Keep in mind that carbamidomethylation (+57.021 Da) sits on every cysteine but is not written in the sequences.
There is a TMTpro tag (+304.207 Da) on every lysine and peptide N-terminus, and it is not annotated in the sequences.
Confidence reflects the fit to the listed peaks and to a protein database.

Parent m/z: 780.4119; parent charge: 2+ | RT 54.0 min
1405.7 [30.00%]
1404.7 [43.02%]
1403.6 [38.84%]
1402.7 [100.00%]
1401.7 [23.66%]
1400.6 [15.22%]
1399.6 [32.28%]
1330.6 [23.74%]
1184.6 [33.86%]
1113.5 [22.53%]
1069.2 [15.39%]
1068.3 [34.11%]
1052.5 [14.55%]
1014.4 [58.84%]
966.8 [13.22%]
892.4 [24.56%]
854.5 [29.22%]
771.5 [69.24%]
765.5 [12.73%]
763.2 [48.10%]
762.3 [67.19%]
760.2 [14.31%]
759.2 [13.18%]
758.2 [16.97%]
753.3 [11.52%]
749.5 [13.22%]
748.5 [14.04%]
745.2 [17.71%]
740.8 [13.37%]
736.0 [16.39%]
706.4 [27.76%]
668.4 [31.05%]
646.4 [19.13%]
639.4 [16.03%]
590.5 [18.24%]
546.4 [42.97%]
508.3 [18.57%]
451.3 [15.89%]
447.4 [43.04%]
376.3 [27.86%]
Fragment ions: 451.3 [y1 +K], 508.3 [y2 +G], 668.4 [y3 +C], 854.5 [y5 +GE], 1014.4 [y6 +C], 1113.5 [y7 +V], 1184.6 [y8 +A], 376.3 [b1 +A], 447.4 [b2 +A], 546.4 [b3 +V], 706.4 [b4 +C], 892.4 [b6 +GE], 1052.5 [b7 +C], 771.5 [parent-H2O++]
What it could be:
* AAVCGECGK (confidence 99%)
Chemical formula: C52[13C]14H112N14[15N]4O20S2 | Theoretical neutral mass: 1558.8093 Da | Precursor error: -0.0 ppm | Share of listed intensity explained: 40% | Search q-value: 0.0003 | Stretches of unproven order: G5-E6

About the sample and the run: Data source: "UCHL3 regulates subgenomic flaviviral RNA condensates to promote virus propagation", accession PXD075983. The sample was obtained from Homo sapiens. enzyme=trypsin. Fragmentation was carried out by CID, with Q Exactive HF as the instrument. Fragment masses are of low resolution, good to about 0.5 m/z.